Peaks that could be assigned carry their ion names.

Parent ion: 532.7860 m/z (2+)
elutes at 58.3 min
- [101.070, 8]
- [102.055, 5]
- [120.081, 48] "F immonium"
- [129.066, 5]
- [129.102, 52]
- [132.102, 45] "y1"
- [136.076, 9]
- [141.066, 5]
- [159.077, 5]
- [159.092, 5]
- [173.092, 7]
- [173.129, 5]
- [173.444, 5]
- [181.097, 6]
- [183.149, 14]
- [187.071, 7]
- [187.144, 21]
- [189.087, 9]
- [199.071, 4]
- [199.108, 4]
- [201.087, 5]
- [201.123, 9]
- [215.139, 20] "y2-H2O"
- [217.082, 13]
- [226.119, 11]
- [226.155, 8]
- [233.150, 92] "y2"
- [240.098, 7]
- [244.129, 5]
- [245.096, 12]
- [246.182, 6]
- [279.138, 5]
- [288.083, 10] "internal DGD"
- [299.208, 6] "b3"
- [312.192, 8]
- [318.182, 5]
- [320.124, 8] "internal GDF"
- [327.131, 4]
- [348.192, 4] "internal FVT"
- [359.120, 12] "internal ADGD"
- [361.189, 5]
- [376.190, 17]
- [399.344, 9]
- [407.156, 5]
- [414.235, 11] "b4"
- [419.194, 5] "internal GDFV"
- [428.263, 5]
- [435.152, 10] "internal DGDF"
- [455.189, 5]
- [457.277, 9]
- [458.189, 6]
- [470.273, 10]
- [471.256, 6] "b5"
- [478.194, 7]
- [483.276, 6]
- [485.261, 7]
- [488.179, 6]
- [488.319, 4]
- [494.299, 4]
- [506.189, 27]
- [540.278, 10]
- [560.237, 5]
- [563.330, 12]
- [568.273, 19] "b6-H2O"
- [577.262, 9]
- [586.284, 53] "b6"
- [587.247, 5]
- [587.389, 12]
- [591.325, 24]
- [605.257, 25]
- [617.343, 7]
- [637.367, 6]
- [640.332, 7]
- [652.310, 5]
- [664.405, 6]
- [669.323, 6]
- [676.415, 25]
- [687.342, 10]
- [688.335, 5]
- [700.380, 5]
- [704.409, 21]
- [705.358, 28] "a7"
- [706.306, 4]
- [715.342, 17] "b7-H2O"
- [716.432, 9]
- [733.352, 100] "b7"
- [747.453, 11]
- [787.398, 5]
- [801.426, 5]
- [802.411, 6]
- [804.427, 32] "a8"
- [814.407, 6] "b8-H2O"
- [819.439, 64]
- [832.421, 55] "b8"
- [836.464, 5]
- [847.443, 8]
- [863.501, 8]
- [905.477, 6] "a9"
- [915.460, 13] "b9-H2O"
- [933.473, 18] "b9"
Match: KVADGDFVTL - 0.99
Monoisotopic mass: 1063.5550 Da
Precursor error: +2.3 ppm
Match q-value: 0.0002
Taxon: Homo sapiens
Measured neutral mass: 1063.557 Da
Residues the ladder does not order: K1-A3

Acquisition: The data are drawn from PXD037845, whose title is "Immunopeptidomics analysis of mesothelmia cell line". This one is from Homo sapiens. Prep note: protease digestion skipped. Data were collected on Orbitrap Fusion.